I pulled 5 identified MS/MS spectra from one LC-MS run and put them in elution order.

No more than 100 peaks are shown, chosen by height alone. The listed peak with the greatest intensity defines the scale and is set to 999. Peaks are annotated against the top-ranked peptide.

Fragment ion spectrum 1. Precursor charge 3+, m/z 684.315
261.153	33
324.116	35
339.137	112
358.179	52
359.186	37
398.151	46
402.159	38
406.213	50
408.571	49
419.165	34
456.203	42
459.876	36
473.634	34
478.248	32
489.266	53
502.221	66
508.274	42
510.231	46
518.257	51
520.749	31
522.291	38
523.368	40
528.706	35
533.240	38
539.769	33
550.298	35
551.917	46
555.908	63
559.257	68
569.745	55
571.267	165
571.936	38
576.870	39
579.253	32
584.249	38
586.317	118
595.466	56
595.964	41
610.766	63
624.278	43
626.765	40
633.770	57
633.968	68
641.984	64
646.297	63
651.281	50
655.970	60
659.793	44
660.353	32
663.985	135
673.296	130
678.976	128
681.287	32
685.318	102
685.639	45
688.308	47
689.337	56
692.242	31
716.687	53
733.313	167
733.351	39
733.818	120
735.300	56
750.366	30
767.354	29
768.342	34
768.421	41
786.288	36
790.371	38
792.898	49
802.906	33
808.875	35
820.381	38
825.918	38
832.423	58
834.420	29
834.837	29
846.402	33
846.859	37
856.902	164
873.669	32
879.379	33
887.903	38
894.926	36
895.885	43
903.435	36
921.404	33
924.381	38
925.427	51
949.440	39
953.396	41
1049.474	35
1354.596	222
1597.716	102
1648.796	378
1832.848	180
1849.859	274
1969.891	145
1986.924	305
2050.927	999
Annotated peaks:
mz,ion
261.153,y2
339.137,b3
358.179,y6-H2O^2
419.165,b4-NH3
489.266,y4
571.267,y10^2
586.317,y5
651.281,b12-NH3^2
659.793,b12^2
733.313,b13^2
733.351,y6
733.818,b13^2 isotope
768.421,y7-CH4SO
832.423,y7
846.402,b8-CH4SO
856.902,y15^2
895.885,b16^2
925.427,y16^2
1597.716,y14-H2O
1648.796,y15-CH4SO
1832.848,y16-NH3
1849.859,y16
2050.927,precursor
Sequence: SNHPIM(+15.99)VDGHDVM(+15.99)PEVNK
Estimated confidence: fairly high, 90%
Elemental formula: C85H135N25O30S2

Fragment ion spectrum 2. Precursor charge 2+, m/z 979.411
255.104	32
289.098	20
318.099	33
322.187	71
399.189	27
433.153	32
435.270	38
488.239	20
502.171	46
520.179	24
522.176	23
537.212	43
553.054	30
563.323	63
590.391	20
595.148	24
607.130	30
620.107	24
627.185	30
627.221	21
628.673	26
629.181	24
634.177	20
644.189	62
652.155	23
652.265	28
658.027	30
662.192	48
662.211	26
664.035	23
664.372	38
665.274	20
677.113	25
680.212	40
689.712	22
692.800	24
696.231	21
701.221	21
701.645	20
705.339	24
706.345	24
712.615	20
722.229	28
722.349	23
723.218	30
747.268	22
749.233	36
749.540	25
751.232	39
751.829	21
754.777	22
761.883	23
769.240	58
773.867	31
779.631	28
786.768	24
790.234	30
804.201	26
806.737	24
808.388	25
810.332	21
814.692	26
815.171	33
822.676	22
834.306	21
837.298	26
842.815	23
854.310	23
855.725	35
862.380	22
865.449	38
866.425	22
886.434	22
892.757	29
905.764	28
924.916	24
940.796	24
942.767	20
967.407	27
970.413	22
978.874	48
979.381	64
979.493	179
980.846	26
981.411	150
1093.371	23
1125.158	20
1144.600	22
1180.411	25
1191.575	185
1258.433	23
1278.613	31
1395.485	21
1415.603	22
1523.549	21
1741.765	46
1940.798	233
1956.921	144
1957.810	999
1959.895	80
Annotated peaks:
mz,ion
322.187,y2
433.153,b4
435.270,y3
502.171,b5-H2O
520.179,b5
563.323,y4
662.211,b6-H2O
664.372,y5
680.212,b6
749.233,b7-H2O
862.380,y15-NH3^2
865.449,y7
970.413,precursor-H2O^2
1093.371,b10
1180.411,b11
1191.575,y10
1278.613,y11
1395.485,b13
1523.549,b14
1957.810,precursor
Sequence: GC(+57.02)QSSC(+57.02)SPDNSNTQIFR
Estimated confidence: high, 99%
Elemental formula: C76H120N26O31S2

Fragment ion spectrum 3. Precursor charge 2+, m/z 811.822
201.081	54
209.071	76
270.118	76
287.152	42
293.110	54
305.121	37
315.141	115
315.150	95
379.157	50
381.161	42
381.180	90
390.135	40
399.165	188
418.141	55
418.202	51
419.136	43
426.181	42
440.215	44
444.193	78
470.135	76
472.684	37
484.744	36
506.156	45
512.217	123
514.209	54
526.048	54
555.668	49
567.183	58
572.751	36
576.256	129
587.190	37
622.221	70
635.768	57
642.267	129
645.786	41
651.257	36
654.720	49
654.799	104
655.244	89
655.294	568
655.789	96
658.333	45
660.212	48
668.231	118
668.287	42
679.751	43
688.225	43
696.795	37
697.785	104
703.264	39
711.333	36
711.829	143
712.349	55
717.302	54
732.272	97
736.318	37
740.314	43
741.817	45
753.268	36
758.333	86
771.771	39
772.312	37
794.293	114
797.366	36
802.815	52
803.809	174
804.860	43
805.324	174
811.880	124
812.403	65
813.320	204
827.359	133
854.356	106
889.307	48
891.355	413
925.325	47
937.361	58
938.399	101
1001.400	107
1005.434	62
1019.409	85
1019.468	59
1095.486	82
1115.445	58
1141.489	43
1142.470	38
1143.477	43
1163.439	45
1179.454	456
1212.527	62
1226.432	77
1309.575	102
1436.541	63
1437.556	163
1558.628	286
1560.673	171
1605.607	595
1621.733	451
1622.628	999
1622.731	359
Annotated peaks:
mz,ion
287.152,a3
315.141,b3
381.180,y3
426.181,b4-H2O
512.217,y4
732.272,b6
802.815,precursor-H2O^2
827.359,y7-CH4SO
891.355,y7
1001.400,y8-H2O
1019.409,y8
1115.445,y9-CH4SO
1179.454,y9
1436.541,y12
1622.628,precursor
Sequence: WGAEC(+57.02)QSYEMSM(+15.99)K
Estimated confidence: fairly high, 95%
Elemental formula: C67H99N17O24S3

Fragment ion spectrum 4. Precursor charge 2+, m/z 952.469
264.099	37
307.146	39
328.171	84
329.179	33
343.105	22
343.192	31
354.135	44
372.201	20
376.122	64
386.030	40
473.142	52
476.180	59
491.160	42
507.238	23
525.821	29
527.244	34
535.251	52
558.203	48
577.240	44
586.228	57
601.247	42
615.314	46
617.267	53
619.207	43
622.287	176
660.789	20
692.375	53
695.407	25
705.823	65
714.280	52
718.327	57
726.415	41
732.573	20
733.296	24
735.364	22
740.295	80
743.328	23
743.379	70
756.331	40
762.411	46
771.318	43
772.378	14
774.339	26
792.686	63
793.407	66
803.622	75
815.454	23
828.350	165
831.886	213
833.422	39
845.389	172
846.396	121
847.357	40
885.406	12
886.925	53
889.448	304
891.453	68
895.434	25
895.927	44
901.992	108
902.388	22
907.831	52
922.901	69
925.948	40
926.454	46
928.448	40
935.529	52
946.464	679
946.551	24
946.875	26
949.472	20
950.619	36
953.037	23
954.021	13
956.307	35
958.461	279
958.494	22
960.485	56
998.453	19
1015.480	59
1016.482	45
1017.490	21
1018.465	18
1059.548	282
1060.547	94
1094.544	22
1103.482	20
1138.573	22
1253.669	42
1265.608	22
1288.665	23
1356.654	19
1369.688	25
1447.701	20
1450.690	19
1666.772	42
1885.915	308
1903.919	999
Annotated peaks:
mz,ion
307.146,y2
329.179,b3
476.180,internal SDLC(+57.02)
535.251,y4
617.267,b5
622.287,y5
714.280,b6-H2O
735.364,y6
828.350,b7-NH3
831.886,y15^2
845.389,b7
846.396,b7 isotope
886.925,y16-H2O^2
889.448,y8
895.927,y16^2
928.448,y9-H2O
946.464,y9
958.461,b8
998.453,b9-NH3
1015.480,b9
1016.482,b9 isotope
1017.490,b9 2nd isotope
1059.548,y10
1060.547,y10 isotope
1094.544,b10-H2O
1265.608,b12-NH3
1369.688,b13
1447.701,y13
1903.919,precursor
Sequence: IQSQC(+57.02)DLLGPGISDLC(+57.02)K
Estimated confidence: high, 99%
Elemental formula: C79H134N22O28S2

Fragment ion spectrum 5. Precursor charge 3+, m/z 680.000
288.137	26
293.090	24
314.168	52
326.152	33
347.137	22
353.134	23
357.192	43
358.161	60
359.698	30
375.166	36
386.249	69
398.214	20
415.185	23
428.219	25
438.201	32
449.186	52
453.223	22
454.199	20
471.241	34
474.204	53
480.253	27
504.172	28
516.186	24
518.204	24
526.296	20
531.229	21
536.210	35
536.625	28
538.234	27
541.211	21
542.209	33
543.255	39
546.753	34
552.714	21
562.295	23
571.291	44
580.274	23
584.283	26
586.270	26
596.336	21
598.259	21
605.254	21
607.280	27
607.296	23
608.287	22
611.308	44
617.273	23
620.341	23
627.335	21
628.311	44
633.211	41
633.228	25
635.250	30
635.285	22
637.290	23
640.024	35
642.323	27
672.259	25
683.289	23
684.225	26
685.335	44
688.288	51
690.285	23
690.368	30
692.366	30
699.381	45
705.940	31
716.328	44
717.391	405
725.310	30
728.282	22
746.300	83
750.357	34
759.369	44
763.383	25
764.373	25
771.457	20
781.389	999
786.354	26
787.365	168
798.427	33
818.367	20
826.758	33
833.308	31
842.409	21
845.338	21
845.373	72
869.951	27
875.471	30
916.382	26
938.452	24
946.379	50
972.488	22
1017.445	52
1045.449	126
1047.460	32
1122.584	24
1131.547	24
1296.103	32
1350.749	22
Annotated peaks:
mz,ion
314.168,b3
358.161,internal VEE
449.186,internal PGFM(+15.99)
471.241,internal VEEL
474.204,internal VC(+57.02)DV
480.253,y4
504.172,internal C(+57.02)DVE
620.341,y6-CH4SO
635.285,internal PGFM(+15.99)SV
717.391,y7-CH4SO
759.369,a7
763.383,y7-H2O
781.389,y7
787.365,b7
1045.449,b9
1122.584,y10
Sequence: AELVC(+57.02)DVEELVPGFM(+15.99)SVK
Estimated confidence: fairly high, 90%
Elemental formula: C89H144N20O30S2

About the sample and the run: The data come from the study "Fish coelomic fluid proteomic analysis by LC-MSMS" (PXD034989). Whole fluids stacked on NuPAGE gel and in-gel trypsin digested; HPLC fractions digested in solution. nanoLC on Aurora C18 column with 120 min (fluids) or 40 min (fractions) gradient, timsTOF Pro PASEF DDA. Digestion: trypsin. Which instrument? timsTOF Pro.